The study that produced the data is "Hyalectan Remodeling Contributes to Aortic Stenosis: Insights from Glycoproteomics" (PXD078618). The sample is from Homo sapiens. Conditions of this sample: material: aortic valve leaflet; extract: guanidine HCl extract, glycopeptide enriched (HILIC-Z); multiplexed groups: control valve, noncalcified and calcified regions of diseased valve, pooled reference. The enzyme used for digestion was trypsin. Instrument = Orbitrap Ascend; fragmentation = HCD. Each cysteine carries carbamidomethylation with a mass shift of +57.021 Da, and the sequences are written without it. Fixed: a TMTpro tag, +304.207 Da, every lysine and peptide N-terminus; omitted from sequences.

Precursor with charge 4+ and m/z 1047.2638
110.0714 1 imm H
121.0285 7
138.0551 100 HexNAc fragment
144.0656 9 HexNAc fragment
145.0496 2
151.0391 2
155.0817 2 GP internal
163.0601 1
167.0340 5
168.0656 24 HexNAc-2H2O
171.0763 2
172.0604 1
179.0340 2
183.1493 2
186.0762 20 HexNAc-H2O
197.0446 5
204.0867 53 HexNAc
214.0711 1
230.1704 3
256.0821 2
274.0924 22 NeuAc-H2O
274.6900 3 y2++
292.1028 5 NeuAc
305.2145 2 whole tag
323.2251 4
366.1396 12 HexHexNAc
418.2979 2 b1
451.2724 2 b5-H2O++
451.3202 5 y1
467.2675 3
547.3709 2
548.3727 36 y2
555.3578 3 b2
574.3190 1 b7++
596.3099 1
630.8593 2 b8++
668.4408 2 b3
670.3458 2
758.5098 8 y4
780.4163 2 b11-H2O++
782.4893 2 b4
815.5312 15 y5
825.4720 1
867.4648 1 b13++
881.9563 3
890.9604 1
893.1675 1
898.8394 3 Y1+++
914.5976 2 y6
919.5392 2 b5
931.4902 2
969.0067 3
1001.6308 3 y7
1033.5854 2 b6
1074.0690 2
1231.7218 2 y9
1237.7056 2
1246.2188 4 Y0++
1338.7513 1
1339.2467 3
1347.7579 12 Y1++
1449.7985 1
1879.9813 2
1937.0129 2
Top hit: LHINHNNLTESVGPLPK, glycosylated (about 1695 Da of glycan, composition uncertain)
Estimated probability: 90%